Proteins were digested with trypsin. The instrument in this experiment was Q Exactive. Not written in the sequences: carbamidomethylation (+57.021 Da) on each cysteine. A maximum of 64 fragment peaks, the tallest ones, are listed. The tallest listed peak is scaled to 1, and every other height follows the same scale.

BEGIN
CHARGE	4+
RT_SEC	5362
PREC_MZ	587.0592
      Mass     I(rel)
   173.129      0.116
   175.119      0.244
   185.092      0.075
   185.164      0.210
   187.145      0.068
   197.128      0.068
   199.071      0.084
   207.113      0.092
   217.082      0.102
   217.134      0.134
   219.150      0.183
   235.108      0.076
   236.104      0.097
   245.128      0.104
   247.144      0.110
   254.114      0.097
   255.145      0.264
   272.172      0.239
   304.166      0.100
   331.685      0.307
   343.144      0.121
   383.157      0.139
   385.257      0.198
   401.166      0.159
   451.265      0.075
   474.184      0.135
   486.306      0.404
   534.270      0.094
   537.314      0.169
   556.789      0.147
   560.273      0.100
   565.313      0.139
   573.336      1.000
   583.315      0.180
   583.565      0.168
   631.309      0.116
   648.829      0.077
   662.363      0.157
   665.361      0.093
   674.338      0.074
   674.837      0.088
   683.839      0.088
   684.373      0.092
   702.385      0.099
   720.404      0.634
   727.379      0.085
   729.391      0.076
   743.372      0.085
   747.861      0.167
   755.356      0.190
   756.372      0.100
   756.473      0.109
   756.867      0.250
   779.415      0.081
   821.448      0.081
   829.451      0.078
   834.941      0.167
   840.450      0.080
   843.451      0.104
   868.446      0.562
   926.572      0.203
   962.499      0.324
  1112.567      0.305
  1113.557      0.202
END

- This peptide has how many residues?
  20 residues.

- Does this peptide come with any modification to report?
  No.

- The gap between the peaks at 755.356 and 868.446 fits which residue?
  Measured gap 113.090 versus residue mass 113.084: a match to leucine or isoleucine (L/I).

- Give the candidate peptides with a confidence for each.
  IGYFHHIPFPSSEIFSTLPR
Conf.: secure

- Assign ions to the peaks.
  175.119 y1; 185.092 int(PS); 199.071 int(SE-18); 207.113 int(FS-28); 217.082 int(SE); 217.134 int(PF-28); 235.108 int(FS); 245.128 int(PF); 255.145 y2-17; 272.172 y2; 385.257 y3; 401.166 int(PSSE); 486.306 y4; 556.789 b9^2; 573.336 y5; 648.829 b11^2; 720.404 y6; 747.861 b13-18^2; 755.356 b6; 756.867 b13^2; 840.450 a7; 868.446 b7; 1112.567 b9

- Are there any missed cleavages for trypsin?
  None present.

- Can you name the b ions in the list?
  b6, b7, b9, b11 and b13.

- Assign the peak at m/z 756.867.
  That's b13^2 at m/z 756.867, in other words the first 13 residues (IGYFHHIPFPSSE), charge 2+.

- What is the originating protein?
  Glucosylglycerol-phosphate synthase (otsAB, Q1DD22), residues 160 to 179.